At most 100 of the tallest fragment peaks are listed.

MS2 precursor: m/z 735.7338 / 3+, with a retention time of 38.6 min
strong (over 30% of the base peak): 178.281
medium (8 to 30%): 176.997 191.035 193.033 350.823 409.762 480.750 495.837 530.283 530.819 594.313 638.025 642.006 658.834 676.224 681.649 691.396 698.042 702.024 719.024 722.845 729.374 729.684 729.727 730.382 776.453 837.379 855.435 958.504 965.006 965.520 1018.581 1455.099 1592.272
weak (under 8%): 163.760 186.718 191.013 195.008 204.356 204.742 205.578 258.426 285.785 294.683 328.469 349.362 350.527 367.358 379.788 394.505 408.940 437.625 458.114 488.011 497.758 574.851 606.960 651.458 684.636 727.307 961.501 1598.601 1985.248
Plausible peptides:
1) LGLSHDISHVQEIGGTTITVK, probability 90%
PTMs: none
Formula: C96H161N27O32
Error: -0.2 ppm
Backbone bonds with an ion: 7 of 20
Source protein: Uncharacterized protein YhbF (yhbF, P39133)
Residues: 146-166
Organism: Bacillus subtilis
Order taken from the database: G2-L3, S4-H9, G14-K21
Ion assignments: y8 at 776.453, y10 at 1018.581, y18++ at 961.501, y20+++ at 698.042, b9++ at 480.750, b10++ at 530.283, b11++ at 594.313, b12++ at 658.834, precursor-H2O+++ at 729.727

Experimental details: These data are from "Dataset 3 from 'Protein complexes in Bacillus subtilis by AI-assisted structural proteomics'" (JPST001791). The sample was obtained from Bacillus subtilis subsp. subtilis str. 168. Experimental condition: strain: 168; material: cells, soluble proteome; treatment: in-cell crosslinking with DSSO; extract: crosslinked peptides enriched by cation exchange and size exclusion chromatography. Protease used: trypsin. Run on Orbitrap Fusion Lumos.